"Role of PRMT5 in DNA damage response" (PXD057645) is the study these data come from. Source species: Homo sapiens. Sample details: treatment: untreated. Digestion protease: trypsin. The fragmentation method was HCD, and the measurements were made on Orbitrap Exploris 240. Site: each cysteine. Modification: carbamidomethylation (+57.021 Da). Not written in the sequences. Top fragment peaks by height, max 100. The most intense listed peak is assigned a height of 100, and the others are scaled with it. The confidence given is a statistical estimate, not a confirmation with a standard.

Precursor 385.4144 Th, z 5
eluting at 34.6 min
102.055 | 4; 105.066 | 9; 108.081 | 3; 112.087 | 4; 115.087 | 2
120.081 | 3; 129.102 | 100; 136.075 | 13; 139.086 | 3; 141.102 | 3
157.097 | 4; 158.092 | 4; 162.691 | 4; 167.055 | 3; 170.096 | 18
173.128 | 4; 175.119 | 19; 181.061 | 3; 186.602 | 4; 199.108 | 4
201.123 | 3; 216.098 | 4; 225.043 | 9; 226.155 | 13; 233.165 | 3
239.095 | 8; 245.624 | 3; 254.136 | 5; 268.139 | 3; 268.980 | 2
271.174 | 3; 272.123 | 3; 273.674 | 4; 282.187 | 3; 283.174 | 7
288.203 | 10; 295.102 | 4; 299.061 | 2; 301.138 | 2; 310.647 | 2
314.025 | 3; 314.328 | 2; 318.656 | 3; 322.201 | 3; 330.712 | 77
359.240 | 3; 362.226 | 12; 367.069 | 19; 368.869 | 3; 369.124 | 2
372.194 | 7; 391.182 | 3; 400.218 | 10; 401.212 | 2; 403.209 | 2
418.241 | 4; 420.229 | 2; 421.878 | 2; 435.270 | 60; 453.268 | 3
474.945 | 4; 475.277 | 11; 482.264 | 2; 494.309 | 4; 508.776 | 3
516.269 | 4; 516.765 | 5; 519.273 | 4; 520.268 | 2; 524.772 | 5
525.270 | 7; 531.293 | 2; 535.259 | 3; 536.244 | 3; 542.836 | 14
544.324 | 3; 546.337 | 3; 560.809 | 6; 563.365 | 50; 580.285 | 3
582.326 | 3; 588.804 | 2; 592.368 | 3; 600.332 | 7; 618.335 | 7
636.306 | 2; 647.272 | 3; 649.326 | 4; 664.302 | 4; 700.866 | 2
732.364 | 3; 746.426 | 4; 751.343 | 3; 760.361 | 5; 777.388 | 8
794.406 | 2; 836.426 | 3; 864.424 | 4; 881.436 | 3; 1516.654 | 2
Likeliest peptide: SQRYESLKGVDPKFLR
Confidence: confident
Elemental formula: C86H139N25O25; Calculated mass: 1922.0374 Da; Error: -0.9 ppm; Intensity explained: 62%; Cleavages seen: 12 of 15; Protein match: Large ribosomal subunit protein eL29 (RPL29, P47914); Observed mass: 1922.036 Da; Residues the ladder does not order: S1-Q2, K8-G9, V10-D11
Peak labels: 129.102: internal GV-CO, 330.712: y5^2+, 435.270: y3, 563.365: y4, 175.119: y1, 136.075: immonium Y, 226.155: internal PK, 400.218: internal KGVD, 288.203: y2, 525.270: b9^2+, 372.194: b3, 516.765: b9-NH3^2+, 173.128: internal SL-CO, 157.097: internal GV, 664.302: b5, 864.424: b7, 158.092: y1-NH3, 273.674: y4-NH3^2+, 418.241: y3-NH3, 186.602: b3^2+, 516.269: b9-H2O^2+, 216.098: b2, 112.087: immonium R-NH3, 102.055: immonium E, 322.201: y5-NH3^2+, 120.081: immonium F, 751.343: b6, 647.272: b5-NH3, 272.123: internal GVD, 271.174: y2-NH3, 836.426: a7, 546.337: y4-NH3, 282.187: y4^2+, 535.259: b4, 536.244: internal RYES, 201.123: internal SL, 636.306: a5, 421.878: b11^3+